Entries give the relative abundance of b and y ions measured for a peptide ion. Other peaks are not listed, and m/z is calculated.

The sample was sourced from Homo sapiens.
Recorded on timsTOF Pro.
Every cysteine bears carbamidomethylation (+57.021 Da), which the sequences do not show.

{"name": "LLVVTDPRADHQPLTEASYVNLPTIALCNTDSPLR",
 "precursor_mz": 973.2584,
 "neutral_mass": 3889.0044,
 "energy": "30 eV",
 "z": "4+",
 "mz": [1217.142, 1160.600, 1146.557, 1103.579, 1054.045, 974.004, 962.436, 842.938, 802.405, 729.375, 688.362, 630.324, 587.315, 573.782, 385.256],
 "intensity": [81, 60, 35, 58, 50, 100, 43, 56, 48, 53, 32, 50, 40, 77, 68],
 "ann": ["b22 2+", "b21 2+", "y10", "b20 2+", "b19 2+", "y17 2+", "y8", "y15 2+", "y7", "y13 2+", "y6", "y11 2+", "y5", "y10 2+", "y3"]}

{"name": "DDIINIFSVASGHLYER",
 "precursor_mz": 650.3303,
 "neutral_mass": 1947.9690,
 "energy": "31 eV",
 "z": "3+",
 "mz": [1118.559, 1031.527, 932.458, 861.421, 803.423, 774.389, 746.881, 717.368, 689.859, 685.341, 684.356, 633.317, 580.309, 571.272, 559.783, 516.267, 467.225, 457.229, 431.214, 344.145, 304.162, 231.061],
 "intensity": [32, 44, 47, 59, 83, 23, 67, 78, 86, 34, 48, 70, 20, 57, 86, 69, 38, 88, 100, 86, 80, 62],
 "ann": ["y10", "y9", "y8", "y7", "y14 2+", "y6", "y13 2+", "y5", "y12 2+", "b13 2+", "b6", "y11 2+", "y4", "b5", "y10 2+", "y9 2+", "y3", "b4", "y7 2+", "b3", "y2", "b2"]}

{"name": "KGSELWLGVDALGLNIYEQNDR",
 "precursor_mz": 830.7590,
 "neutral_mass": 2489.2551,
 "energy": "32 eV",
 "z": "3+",
 "mz": [1666.916, 1334.670, 1269.684, 1221.586, 1051.480, 970.536, 937.437, 833.962, 824.353, 777.420, 701.362, 667.839, 663.856, 661.290, 611.297, 578.803, 543.285, 532.247, 515.282, 485.771, 412.680],
 "intensity": [37, 29, 54, 31, 30, 41, 72, 54, 85, 100, 27, 49, 45, 19, 62, 66, 83, 55, 29, 67, 46],
 "ann": ["b16", "y11", "b12", "y10", "y8", "b9", "y7", "b16 2+", "y6", "b15 2+", "b6", "y11 2+", "b13 2+", "y5", "y10 2+", "b11 2+", "b10 2+", "y4", "b5", "b9 2+", "y6 2+"]}

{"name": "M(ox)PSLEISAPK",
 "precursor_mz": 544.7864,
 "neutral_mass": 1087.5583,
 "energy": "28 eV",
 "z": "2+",
 "mz": [942.460, 941.530, 845.407, 844.477, 774.370, 757.445, 687.338, 644.361, 515.319, 402.235, 244.166],
 "intensity": [41, 32, 56, 57, 28, 50, 68, 100, 51, 53, 77],
 "ann": ["b9", "y9", "b8", "y8", "b7", "y7", "b6", "y6", "y5", "y4", "y2"]}

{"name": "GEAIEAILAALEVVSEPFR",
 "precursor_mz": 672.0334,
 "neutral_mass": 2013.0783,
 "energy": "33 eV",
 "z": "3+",
 "mz": [1330.737, 1280.710, 1217.652, 1181.641, 1146.615, 1075.578, 1052.599, 962.494, 939.515, 868.477, 833.452, 822.454, 797.440, 734.383, 722.414, 684.356, 665.872, 635.315, 609.330, 573.811, 571.272, 548.283, 538.293, 500.235, 481.751, 419.240, 417.229, 371.193, 367.695, 322.187, 258.108],
 "intensity": [5, 3, 7, 7, 15, 12, 11, 17, 31, 14, 25, 3, 14, 63, 11, 32, 15, 100, 5, 15, 18, 19, 18, 9, 15, 39, 8, 10, 16, 15, 21],
 "ann": ["y12", "b13", "y11", "b12", "y10", "y9", "b11", "y8", "b10", "b9", "y7", "y15 2+", "b8", "y6", "y13 2+", "b7", "y12 2+", "y5", "y11 2+", "y10 2+", "b6", "y4", "y9 2+", "b5", "y8 2+", "y3", "y7 2+", "b4", "y6 2+", "y2", "b3"]}

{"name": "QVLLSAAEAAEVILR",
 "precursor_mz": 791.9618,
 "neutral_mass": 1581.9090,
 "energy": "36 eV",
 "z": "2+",
 "mz": [1355.789, 1242.705, 1182.636, 1129.621, 1083.568, 1042.589, 971.552, 954.525, 900.515, 883.488, 812.451, 771.472, 700.435, 683.409, 629.398, 612.372, 541.334, 500.355, 454.302, 401.287, 341.218, 288.203, 228.134],
 "intensity": [15, 19, 40, 58, 46, 36, 36, 26, 48, 24, 50, 28, 34, 31, 47, 36, 63, 51, 70, 60, 100, 27, 37],
 "ann": ["y13", "y12", "b12", "y11", "b11", "y10", "y9", "b10", "y8", "b9", "b8", "y7", "y6", "b7", "y5", "b6", "b5", "y4", "b4", "y3", "b3", "y2", "b2"]}